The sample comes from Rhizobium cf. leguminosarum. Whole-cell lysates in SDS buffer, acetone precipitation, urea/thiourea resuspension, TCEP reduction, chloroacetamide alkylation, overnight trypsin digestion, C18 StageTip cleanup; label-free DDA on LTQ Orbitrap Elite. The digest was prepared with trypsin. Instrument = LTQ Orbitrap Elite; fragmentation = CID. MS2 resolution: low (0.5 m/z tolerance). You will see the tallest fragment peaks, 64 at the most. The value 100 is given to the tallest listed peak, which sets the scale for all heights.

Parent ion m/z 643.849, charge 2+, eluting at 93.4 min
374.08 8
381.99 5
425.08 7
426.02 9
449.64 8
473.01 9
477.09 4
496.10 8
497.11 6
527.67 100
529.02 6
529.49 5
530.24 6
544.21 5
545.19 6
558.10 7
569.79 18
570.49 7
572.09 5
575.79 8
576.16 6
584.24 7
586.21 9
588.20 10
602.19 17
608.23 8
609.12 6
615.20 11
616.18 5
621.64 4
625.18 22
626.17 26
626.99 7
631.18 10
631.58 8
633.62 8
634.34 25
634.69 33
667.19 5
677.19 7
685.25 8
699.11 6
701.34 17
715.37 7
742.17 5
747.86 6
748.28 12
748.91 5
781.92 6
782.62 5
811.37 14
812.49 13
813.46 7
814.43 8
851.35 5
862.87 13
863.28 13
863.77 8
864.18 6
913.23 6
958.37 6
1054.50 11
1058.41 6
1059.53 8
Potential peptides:
#1 DLDEILDVNIK	tentative, 60%
#2 MTPELLGAWLR	doubtful, 15%
Explained peaks, assuming the first: 374.08 = y3 | 588.20 = y5 | 701.34 = y6 | 1058.41 = y9 | 586.21 = b5 | 699.11 = b6 | 913.23 = b8 | 473.01 = b4 or y4 | 634.69 = precursor-H2O++